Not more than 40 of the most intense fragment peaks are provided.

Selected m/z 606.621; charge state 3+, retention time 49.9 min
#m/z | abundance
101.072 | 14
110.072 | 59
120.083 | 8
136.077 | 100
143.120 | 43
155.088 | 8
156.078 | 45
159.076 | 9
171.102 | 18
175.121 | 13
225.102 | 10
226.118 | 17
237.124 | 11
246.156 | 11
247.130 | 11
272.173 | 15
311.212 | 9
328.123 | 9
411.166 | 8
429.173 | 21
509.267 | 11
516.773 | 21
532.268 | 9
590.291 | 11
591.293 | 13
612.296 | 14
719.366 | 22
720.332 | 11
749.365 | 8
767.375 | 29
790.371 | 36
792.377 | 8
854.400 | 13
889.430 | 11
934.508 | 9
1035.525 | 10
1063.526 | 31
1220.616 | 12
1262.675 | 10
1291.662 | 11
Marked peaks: {"156.078": "y1", "328.123": "y3", "429.173": "y4", "767.375": "y8", "854.400": "y9", "411.166": "y4-H2O", "749.365": "y8-H2O", "143.120": "a2", "159.076": "internal-SA", "226.118": "internal-PGA", "110.072": "Imm-H", "120.083": "Imm-F", "136.077": "Imm-Y"}
Top candidate: GLYTSASFHSPGAITGDH (confidence 90%)
PTMs: none; Chemical formula: C80H116N22O27; Theoretical neutral mass: 1816.8380 Da; Intensity explained: 50%; Cleavages seen: 5 of 17; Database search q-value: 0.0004; Precursor neutral mass: 1816.841 Da

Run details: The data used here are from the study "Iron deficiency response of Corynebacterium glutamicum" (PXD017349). Species: Corynebacterium glutamicum ATCC 13032. Cells disrupted by bead beating; soluble proteins digested in solution with trypsin; ultrafiltered through a 10 kDa filter; nanoLC-MS/MS shotgun (DDA) and SWATH-MS on a TripleTOF 6600. Recorded for this sample: strain: ATCC 13032; genotype: wild type; material: cells; medium: glucose minimal medium; time: late exponential phase; treatment: regular iron; dose: 36 µM iron. For digestion, trypsin was used. MS/MS acquired on TripleTOF 6600.